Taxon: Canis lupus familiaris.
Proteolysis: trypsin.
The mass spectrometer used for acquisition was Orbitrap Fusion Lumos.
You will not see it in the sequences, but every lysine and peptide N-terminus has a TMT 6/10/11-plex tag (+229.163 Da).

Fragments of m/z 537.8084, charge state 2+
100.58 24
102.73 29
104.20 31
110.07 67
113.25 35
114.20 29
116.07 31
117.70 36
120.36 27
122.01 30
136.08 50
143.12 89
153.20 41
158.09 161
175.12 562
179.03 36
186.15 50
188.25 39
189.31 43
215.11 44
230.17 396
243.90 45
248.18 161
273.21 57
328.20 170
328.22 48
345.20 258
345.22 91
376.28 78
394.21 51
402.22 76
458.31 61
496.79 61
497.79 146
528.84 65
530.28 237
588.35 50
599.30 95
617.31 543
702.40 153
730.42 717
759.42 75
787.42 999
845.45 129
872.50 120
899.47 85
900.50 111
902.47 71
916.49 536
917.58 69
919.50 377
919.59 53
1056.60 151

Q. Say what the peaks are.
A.
175.12 → y1 +R
345.22 → y3 +GI
458.31 → y4 +L
730.42 → y7 +GQS
345.20 → b1 +D
402.22 → b2 +G
530.28 → b3 +Q
617.31 → b4 +S
787.42 → b6 +LG
900.50 → b7 +I
158.09 → y1-NH3
328.20 → y3-NH3
599.30 → b4-H2O
759.42 → a6
872.50 → a7
230.17 → tag ion

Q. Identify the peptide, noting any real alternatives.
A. DGQSLGIR (0.99)

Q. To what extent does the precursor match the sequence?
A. The theoretical m/z is 537.8089, which gives an error of -0.9 ppm.

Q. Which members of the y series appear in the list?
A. y1, y3, y4 and y7.